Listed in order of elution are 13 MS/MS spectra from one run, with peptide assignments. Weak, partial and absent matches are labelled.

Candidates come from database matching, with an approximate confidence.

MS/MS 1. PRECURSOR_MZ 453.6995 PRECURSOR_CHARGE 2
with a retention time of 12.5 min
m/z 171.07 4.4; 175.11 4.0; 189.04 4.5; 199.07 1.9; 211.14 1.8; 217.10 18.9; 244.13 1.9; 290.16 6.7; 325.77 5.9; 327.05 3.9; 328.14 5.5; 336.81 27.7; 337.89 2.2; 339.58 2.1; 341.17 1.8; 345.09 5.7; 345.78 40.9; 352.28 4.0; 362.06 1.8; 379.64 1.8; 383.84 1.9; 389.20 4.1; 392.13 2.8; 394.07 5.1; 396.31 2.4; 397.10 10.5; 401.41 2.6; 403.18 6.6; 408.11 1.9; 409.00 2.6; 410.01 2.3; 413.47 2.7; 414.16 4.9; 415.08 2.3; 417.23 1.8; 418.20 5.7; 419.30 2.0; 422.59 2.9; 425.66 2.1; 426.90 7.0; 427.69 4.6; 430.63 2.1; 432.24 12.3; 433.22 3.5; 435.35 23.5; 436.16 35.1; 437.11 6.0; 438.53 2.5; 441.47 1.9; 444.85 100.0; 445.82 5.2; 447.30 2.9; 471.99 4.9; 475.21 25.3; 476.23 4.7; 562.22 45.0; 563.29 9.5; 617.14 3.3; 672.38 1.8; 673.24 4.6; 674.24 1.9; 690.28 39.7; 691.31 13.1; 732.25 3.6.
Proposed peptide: TDQSGQDR [99%]
PTMs: none; Share of listed intensity explained: 68%; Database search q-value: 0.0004; From protein: Single-stranded DNA-binding protein (ssb, P0AGE2); Measured neutral mass: 905.384 Da; Residues whose order the peaks leave open: T1-D2
Peak identities:
- 175.11: y1
- 189.04: a2
- 199.07: b2-18
- 217.10: b2
- 290.16: y2
- 327.05: b3-18
- 328.14: b3-17
- 336.81: y6-18^2
- 345.09: b3
- 345.78: y6^2
- 414.16: b4-18
- 418.20: y3
- 419.30: y3 13C
- 432.24: b4
- 433.22: b4 13C
- 444.85: precursor-18^2
- 475.21: y4
- 476.23: y4 13C
- 562.22: y5
- 563.29: y5 13C
- 673.24: y6-17
- 674.24: y6-17 13C
- 690.28: y6
- 691.31: y6 13C
- 732.25: b7

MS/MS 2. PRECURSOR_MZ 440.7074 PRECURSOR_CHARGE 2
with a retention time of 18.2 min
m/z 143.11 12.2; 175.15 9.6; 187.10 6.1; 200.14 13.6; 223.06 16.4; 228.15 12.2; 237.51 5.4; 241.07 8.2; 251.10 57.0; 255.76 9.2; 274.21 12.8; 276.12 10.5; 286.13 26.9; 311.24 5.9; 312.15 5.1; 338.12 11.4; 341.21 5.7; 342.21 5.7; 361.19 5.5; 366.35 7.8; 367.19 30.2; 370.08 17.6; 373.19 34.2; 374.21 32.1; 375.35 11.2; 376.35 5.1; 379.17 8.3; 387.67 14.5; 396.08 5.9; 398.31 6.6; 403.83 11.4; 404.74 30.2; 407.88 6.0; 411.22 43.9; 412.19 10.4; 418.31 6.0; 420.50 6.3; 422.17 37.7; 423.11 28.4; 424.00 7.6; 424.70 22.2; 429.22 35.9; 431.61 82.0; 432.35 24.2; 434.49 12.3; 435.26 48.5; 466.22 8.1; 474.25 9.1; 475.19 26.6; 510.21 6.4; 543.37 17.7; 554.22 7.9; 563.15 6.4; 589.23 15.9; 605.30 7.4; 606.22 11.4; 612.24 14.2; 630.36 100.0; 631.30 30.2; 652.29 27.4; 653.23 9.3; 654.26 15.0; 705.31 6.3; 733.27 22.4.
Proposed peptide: SM[+31.9898]SPAVEK [90%]
PTMs: dioxidation on M2; Share of listed intensity explained: 33%; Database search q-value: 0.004; From protein: Ribosome-recycling factor (frr, P0A807); Measured neutral mass: 879.400 Da; Residues whose order the peaks leave open: S1-M2, A5-V6, E7-K8
Peak identities:
- 223.06: a2
- 251.10: b2
- 276.12: y2
- 338.12: b3
- 431.61: precursor-18^2
- 435.26: b4
- 543.37: y5
- 605.30: b6
- 630.36: y6
- 631.30: y6 13C

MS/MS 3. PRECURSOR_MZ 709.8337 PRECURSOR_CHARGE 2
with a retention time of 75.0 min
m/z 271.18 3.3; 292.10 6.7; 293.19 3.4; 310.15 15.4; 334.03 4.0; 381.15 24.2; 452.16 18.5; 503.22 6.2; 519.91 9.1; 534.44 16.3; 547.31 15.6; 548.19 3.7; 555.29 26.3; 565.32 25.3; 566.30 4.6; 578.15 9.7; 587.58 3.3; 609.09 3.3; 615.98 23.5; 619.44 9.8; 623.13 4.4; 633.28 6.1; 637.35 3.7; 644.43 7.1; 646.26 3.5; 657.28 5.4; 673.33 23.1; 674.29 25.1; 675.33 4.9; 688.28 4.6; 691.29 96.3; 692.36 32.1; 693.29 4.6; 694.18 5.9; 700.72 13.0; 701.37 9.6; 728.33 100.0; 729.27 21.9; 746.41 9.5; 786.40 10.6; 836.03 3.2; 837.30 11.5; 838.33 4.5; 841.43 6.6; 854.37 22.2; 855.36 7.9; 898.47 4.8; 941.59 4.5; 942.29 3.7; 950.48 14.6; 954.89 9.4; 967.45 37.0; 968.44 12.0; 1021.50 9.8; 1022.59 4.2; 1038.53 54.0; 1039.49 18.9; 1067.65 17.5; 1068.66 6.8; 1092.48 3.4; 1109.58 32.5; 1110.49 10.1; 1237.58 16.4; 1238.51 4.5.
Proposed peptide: YDANNIYLAAQY [99%]
PTMs: none; Share of listed intensity explained: 74%; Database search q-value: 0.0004; From protein: Outer membrane porin C (ompC, Q8XE41); Measured neutral mass: 1417.653 Da; Residues whose order the peaks leave open: Y1-N5
Peak identities:
- 292.10: y2-18
- 310.15: y2
- 381.15: y3
- 452.16: y4
- 547.31: y5-18
- 565.32: y5
- 566.30: y5 13C
- 578.15: b5
- 673.33: b6-18
- 674.29: b6-17
- 675.33: b6-17 13C
- 691.29: b6
- 692.36: b6 13C
- 700.72: precursor-18^2
- 728.33: y6
- 729.27: y6 13C
- 837.30: b7-17
- 838.33: b7-17 13C
- 841.43: y7
- 854.37: b7
- 855.36: b7 13C
- 950.48: b8-17
- 967.45: b8
- 968.44: b8 13C
- 1021.50: b9-17
- 1022.59: b9-17 13C
- 1038.53: b9
- 1039.49: b9 13C
- 1092.48: b10-17
- 1109.58: b10
- 1110.49: b10 13C
- 1237.58: b11

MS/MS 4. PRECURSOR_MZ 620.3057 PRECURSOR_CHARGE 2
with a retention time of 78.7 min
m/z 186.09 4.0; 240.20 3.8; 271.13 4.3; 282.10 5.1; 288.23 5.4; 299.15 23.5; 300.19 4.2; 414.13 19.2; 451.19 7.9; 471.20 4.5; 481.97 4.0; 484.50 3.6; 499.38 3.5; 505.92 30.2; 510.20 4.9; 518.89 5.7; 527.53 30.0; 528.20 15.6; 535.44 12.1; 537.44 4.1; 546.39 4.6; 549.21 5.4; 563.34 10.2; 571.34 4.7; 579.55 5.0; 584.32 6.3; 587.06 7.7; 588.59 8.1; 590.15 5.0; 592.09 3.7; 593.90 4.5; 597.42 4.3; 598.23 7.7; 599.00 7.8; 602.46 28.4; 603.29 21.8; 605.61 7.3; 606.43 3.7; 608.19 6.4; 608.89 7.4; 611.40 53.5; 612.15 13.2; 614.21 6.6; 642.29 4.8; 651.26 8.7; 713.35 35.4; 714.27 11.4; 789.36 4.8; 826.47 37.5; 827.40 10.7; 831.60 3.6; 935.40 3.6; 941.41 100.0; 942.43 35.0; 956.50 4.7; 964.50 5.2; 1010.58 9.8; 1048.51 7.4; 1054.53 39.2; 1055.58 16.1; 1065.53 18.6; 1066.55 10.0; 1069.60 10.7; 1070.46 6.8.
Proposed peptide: NALDLDM[+15.9949]YLR [99%]
PTMs: oxidation on M7; Share of listed intensity explained: 61%; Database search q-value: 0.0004; Measured neutral mass: 1238.597 Da; Residues whose order the peaks leave open: none
Peak identities:
- 186.09: b2
- 282.10: b3-17
- 288.23: y2
- 299.15: b3
- 414.13: b4
- 451.19: y3
- 471.20: y7^2
- 510.20: b5-17
- 528.20: y8^2
- 563.34: y9^2
- 598.23: y4
- 611.40: precursor-18^2
- 642.29: b6
- 713.35: y5
- 714.27: y5 13C
- 789.36: b7
- 826.47: y6
- 827.40: y6 13C
- 935.40: b8-17
- 941.41: y7
- 942.43: y7 13C
- 1048.51: b9-17
- 1054.53: y8
- 1055.58: y8 13C
- 1065.53: b9
- 1066.55: b9 13C

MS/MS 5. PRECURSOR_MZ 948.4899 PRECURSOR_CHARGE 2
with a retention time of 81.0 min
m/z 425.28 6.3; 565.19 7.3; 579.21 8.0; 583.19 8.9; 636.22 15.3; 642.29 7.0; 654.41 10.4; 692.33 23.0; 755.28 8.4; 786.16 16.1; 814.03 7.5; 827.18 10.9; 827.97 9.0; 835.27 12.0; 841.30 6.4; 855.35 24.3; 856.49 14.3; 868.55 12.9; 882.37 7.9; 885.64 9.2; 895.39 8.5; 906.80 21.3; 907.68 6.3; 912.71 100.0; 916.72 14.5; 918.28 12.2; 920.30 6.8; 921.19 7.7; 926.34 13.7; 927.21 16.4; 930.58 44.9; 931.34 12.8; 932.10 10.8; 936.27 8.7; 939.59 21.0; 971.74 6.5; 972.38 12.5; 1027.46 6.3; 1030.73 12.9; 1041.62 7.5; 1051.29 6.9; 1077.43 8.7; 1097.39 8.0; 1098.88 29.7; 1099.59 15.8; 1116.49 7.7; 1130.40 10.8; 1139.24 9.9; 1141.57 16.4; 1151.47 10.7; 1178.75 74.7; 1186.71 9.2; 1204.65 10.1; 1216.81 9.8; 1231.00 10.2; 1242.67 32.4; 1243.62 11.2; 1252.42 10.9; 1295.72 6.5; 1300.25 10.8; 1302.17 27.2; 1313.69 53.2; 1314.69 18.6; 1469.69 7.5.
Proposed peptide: ELLAGVATNTAYLDGLM[+15.9949]K [99%]
PTMs: oxidation on M17; Share of listed intensity explained: 34%; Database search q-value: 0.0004; From protein: Transcription antitermination protein NusB (nusB, P0A782); Measured neutral mass: 1894.965 Da; Residues whose order the peaks leave open: E1-A4, G5-V6, D14-K18
Peak identities:
- 565.19: b6-18
- 579.21: y5
- 583.19: b6
- 636.22: b7-18
- 654.41: b7
- 692.33: y6
- 755.28: b8
- 855.35: y7
- 856.49: y7 13C
- 926.34: y8
- 939.59: precursor-18^2
- 1027.46: y9
- 1041.62: b11
- 1141.57: y10
- 1186.71: b12-18
- 1204.65: b12
- 1242.67: y11
- 1243.62: y11 13C
- 1295.72: y12-18
- 1313.69: y12
- 1314.69: y12 13C
- 1469.69: y14

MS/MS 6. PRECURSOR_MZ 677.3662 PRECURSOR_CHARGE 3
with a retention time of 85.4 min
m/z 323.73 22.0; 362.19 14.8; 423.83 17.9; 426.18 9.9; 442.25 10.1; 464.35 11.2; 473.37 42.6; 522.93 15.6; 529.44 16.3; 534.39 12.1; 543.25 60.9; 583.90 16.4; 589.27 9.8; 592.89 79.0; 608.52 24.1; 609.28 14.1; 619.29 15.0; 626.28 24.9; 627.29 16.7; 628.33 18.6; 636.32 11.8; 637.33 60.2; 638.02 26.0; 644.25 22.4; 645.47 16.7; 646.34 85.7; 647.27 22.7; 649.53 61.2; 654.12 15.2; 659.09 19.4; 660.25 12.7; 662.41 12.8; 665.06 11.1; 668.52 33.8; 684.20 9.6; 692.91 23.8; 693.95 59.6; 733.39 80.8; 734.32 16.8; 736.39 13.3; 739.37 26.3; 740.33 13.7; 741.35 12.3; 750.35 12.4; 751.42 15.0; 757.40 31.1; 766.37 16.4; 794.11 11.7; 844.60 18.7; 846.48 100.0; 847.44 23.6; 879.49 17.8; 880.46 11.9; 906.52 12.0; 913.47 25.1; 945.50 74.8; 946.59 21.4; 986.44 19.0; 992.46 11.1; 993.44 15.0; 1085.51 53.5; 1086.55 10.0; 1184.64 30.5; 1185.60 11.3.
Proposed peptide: ENVTSIIGN[+0.9840]GVVLSPAALM[+15.9949]K [95%]
PTMs: deamidation on N9 and oxidation on M19; Share of listed intensity explained: 72%; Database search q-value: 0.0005; From protein: Adenylosuccinate synthetase (purA, P0A7D6); Measured neutral mass: 2029.077 Da; Residues whose order the peaks leave open: E1-V3, G8-G10, P15-K20
Peak identities:
- 323.73: y6^2
- 423.83: y8^2
- 426.18: b4-18
- 473.37: y9^2
- 522.93: y10^2
- 534.39: b11-18^2
- 543.25: b11^2
- 583.90: b12-18^2
- 592.89: b12^2
- 626.28: b6-18
- 628.33: y6-18 or y13-18^2
- 637.33: y13^2
- 644.25: b6
- 646.34: y6
- 647.27: y6 13C
- 649.53: b13^2
- 692.91: b14^2
- 693.95: y14^2
- 733.39: y7
- 734.32: y7 13C
- 739.37: b7-18
- 750.35: y15^2
- 757.40: b7
- 794.11: y16^2
- 844.60: y17^2
- 846.48: y8
- 847.44: y8 13C
- 945.50: y9
- 946.59: y9 13C
- 986.44: b10
- 1085.51: b11
- 1086.55: b11 13C
- 1184.64: b12
- 1185.60: b12 13C

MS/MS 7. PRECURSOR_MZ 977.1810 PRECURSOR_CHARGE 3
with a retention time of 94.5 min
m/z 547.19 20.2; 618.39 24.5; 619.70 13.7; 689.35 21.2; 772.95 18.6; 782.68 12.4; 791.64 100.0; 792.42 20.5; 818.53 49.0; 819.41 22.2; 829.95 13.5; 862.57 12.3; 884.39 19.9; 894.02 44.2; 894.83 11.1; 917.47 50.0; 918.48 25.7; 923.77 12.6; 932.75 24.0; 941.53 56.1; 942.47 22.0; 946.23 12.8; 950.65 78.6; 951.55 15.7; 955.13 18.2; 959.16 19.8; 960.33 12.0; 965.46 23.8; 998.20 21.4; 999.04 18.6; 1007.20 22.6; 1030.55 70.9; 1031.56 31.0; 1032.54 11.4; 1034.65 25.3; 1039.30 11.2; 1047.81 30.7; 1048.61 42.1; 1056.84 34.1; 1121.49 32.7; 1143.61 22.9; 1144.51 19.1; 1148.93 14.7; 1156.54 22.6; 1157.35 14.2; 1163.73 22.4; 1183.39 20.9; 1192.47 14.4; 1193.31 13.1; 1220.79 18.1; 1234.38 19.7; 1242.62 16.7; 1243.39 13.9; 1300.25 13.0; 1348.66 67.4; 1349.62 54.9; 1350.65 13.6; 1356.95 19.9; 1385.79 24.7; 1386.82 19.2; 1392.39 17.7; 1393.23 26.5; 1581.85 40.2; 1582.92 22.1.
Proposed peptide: RLVTYQTDAN[+0.9840]GQPVNQILVEAATDIAK [90%]
PTMs: deamidation on N10; Share of listed intensity explained: 72%; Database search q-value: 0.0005; From protein: Succinate--CoA ligase [ADP-forming] subunit beta (sucC, P0A838); Measured neutral mass: 2928.521 Da; Residues whose order the peaks leave open: R1-T7, D8-A9, N10-Q12, P13-V14
Peak identities:
- 547.19: y5
- 618.39: y6
- 689.35: y7
- 772.95: b14^2
- 791.64: y15^2
- 818.53: y8
- 819.41: y8 13C
- 829.95: b15^2
- 862.57: b7
- 894.02: b16^2
- 917.47: y9
- 918.48: y9 13C
- 941.53: y18^2
- 950.65: b17^2
- 998.20: b18-18^2
- 1007.20: b18^2
- 1030.55: y10
- 1031.56: y10 13C
- 1034.65: y20^2
- 1047.81: b19-18^2
- 1048.61: b9
- 1056.84: b19^2
- 1121.49: b20^2
- 1143.61: y11
- 1144.51: y11 13C
- 1156.54: b21^2
- 1242.62: b23^2
- 1300.25: b24^2
- 1348.66: b12
- 1349.62: b12 13C
- 1356.95: b25^2
- 1385.79: y13
- 1386.82: y13 13C
- 1392.39: b26^2
- 1581.85: y15
- 1582.92: y15 13C

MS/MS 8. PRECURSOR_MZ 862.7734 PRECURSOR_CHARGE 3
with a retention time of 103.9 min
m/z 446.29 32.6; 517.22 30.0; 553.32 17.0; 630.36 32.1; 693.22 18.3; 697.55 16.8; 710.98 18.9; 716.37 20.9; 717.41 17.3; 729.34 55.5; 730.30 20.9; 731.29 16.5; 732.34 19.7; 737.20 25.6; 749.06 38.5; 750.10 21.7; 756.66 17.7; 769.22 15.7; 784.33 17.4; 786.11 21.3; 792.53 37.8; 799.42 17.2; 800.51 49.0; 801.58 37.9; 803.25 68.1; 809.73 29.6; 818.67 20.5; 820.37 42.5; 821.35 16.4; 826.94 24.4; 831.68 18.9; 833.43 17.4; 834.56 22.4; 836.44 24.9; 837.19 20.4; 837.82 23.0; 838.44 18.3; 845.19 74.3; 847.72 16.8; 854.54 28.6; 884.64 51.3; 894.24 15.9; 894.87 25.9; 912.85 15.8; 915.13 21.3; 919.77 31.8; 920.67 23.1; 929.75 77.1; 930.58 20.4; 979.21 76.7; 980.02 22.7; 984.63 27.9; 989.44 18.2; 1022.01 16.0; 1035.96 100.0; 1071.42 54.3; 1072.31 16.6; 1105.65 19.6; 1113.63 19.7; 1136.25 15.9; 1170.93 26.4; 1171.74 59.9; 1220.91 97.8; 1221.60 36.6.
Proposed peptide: AVGDEGGYAPNLGSNAEALAVIAEAVK [90%]
PTMs: none; Share of listed intensity explained: 40%; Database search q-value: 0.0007; From protein: Enolase (eno, P0A6Q1); Measured neutral mass: 2585.298 Da; Residues whose order the peaks leave open: A1-Y8, P10-A16, A18-L19, E24-V26
Peak identities:
- 446.29: y4
- 517.22: y5
- 630.36: y6
- 729.34: y7
- 730.30: y7 13C
- 800.51: y8
- 820.37: b9
- 821.35: b9 13C
- 894.24: b19^2
- 919.77: y19^2
- 929.75: b20^2
- 979.21: b21^2
- 984.63: y10
- 1035.96: b22^2
- 1071.42: b23^2
- 1113.63: y11
- 1220.91: b26^2

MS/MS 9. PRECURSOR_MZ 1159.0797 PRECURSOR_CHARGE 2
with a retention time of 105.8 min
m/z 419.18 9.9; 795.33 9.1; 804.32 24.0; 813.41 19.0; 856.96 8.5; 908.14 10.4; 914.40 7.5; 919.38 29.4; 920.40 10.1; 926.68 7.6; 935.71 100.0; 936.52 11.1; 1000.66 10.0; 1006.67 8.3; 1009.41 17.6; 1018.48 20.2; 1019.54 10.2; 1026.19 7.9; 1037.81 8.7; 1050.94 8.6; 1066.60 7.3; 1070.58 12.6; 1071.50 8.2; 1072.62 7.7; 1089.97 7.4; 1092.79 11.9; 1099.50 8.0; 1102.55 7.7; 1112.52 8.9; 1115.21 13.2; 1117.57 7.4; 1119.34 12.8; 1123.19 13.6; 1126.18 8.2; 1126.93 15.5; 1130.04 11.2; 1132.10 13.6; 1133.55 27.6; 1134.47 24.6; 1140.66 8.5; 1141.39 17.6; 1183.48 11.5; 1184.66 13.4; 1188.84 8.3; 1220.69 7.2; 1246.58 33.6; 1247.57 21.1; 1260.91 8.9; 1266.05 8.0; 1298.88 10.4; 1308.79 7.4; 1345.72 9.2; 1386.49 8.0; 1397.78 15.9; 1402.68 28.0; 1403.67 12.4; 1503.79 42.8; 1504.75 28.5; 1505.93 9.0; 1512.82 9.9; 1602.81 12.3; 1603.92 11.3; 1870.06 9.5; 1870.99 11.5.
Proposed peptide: ELGFPGLVTGVLDVDGNVDM[+15.9949]PR via the M+1 peak [99%]
PTMs: oxidation on M20; Share of listed intensity explained: 59%; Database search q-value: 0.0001; From protein: PF03932 family protein CutC (cutC, P67826); Measured neutral mass: 2316.145 Da (M+1 peak); Residues whose order the peaks leave open: E1-L2, G3-F4, P5-L7, G16-D19, M20-R22
Peak identities:
- 419.18: y3
- 804.32: y7
- 813.41: b8
- 914.40: b9
- 919.38: y8
- 920.40: y8 13C
- 926.68: y18-18^2
- 935.71: y18^2
- 1018.48: y9
- 1019.54: y9 13C
- 1037.81: y20^2
- 1070.58: b11
- 1071.50: b11 13C
- 1133.55: y10
- 1134.47: y10 13C
- 1246.58: y11
- 1247.57: y11 13C
- 1345.72: y12
- 1397.78: b14
- 1402.68: y13
- 1403.67: y13 13C
- 1503.79: y14
- 1504.75: y14 13C
- 1512.82: b15
- 1602.81: y15
- 1603.92: y15 13C

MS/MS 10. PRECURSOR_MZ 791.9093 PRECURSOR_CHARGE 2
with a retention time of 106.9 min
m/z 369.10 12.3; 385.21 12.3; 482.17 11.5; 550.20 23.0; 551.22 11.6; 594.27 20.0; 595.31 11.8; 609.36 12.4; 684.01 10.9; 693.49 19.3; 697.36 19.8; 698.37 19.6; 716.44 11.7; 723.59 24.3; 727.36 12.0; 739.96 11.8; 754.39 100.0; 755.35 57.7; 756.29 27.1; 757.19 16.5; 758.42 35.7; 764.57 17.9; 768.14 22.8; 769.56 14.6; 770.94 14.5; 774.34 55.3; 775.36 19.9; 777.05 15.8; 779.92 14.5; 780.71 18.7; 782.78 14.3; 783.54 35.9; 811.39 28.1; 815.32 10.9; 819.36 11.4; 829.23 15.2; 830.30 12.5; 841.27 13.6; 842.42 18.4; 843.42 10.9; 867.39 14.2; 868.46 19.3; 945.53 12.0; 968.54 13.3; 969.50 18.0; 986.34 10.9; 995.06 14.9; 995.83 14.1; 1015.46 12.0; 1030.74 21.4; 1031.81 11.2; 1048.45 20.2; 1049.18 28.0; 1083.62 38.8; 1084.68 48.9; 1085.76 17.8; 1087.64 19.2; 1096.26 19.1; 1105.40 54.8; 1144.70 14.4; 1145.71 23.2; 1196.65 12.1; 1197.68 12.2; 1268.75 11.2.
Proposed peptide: ESVALDTLGFDFLR [99%]
PTMs: none; Share of listed intensity explained: 31%; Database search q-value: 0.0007; From protein: Amidophosphoribosyltransferase (purF, P0AG16); Measured neutral mass: 1581.804 Da; Residues whose order the peaks leave open: V3-A4, D11-R14
Peak identities:
- 369.10: b4-18
- 482.17: b5-18
- 550.20: y4
- 684.01: y12^2
- 697.36: y5
- 716.44: b7
- 727.36: y13^2
- 754.39: y6
- 755.35: y6 13C
- 782.78: precursor-18^2
- 811.39: b8-18
- 867.39: y7
- 868.46: b9-18
- 968.54: y8
- 1015.46: b10-18
- 1083.62: y9
- 1196.65: y10

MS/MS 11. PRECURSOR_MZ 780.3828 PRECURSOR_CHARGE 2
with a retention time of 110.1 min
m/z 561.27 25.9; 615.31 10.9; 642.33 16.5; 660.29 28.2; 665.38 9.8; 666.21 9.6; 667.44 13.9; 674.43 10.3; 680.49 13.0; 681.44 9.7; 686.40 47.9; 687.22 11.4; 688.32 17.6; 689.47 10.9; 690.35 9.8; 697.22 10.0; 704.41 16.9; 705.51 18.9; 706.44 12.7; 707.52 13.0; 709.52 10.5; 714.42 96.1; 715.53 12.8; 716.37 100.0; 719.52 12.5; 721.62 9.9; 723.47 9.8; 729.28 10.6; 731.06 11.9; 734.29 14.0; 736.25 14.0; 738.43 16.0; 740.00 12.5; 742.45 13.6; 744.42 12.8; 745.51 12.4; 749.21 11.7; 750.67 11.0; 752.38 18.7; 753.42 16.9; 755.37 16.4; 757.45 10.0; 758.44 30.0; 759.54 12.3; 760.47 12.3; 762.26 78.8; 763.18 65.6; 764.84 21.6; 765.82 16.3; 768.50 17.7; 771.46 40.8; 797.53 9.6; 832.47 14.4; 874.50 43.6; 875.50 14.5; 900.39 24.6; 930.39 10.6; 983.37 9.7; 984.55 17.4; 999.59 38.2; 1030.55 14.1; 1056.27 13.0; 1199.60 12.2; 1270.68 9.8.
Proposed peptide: WDEVGVDVVAEATGL [99%]
PTMs: none; Share of listed intensity explained: 24%; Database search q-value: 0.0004; From protein: Glyceraldehyde-3-phosphate dehydrogenase A (gapA, P0A9B4); Measured neutral mass: 1558.751 Da; Residues whose order the peaks leave open: W1-V4, G5-V6, D7-V8, A10-E11, T13-L15
Peak identities:
- 561.27: y6
- 660.29: y7
- 686.40: b6
- 687.22: b6 13C
- 771.46: precursor-18^2
- 874.50: y9
- 875.50: y9 13C
- 900.39: b8
- 999.59: b9
- 1030.55: y11
- 1199.60: b11
- 1270.68: b12

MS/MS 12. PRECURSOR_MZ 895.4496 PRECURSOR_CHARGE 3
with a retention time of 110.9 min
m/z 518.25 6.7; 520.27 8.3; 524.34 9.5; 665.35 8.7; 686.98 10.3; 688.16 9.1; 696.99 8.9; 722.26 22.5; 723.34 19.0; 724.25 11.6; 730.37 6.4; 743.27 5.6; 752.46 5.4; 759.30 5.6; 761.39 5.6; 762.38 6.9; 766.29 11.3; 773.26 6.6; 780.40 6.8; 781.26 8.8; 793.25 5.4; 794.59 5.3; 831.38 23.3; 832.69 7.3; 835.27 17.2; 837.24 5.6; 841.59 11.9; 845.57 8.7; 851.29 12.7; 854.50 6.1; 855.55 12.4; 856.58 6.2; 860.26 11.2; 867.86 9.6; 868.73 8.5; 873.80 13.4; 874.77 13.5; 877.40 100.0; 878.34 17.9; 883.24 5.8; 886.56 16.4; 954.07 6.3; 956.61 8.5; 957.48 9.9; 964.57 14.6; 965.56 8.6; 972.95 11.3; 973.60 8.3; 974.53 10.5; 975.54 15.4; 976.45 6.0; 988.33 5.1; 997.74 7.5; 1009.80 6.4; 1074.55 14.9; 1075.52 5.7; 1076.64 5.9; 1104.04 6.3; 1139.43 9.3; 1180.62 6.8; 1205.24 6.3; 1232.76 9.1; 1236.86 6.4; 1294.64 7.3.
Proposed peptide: no peptide assigned
Measured neutral mass: 2683.327 Da

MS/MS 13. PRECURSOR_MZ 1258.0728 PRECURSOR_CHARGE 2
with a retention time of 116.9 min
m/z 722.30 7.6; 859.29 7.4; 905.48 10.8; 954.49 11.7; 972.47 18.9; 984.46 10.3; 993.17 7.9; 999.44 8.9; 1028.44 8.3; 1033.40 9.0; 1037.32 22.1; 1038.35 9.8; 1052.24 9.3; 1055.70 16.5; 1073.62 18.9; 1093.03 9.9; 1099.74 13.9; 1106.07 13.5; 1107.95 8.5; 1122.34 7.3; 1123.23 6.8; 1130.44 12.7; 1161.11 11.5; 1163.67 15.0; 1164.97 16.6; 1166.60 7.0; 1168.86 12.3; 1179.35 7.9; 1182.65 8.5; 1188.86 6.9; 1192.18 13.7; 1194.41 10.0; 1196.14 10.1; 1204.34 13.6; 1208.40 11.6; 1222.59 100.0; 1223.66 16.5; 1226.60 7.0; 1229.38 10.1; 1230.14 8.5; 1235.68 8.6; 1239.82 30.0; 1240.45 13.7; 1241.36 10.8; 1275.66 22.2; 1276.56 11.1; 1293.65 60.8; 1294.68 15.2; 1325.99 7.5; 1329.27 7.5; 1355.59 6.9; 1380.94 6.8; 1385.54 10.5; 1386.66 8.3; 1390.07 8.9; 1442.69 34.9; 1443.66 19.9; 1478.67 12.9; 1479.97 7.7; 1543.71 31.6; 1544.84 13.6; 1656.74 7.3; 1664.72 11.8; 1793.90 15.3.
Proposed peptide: GETQVTDQLTGYGQWEYQIQGN [90%]
PTMs: none; Share of listed intensity explained: 50%; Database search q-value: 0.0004; From protein: Outer membrane porin C (ompC, Q8XE41); Measured neutral mass: 2514.131 Da; Residues whose order the peaks leave open: G1-Q8, G13-Q14, Y17-N22
Peak identities:
- 722.30: y6
- 859.29: b8
- 954.49: b9-18
- 972.47: b9
- 1073.62: b10
- 1130.44: b11
- 1222.59: y10
- 1223.66: y10 13C
- 1275.66: b12-18
- 1293.65: b12
- 1294.68: b12 13C
- 1385.54: y11
- 1386.66: y11 13C
- 1442.69: y12
- 1443.66: y12 13C
- 1478.67: b14
- 1543.71: y13
- 1544.84: y13 13C
- 1656.74: y14
- 1664.72: b15
- 1793.90: b16

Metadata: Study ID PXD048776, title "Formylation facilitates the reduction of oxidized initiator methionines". Origin (species): Escherichia coli. Experimental condition: method: C18 nanoLC, Orbitrap Fusion Lumos, positive mode, DDA CID. Enzymatic digestion was performed using trypsin. Fragmentation technique: CID. MS2 resolution: low (0.5 m/z tolerance).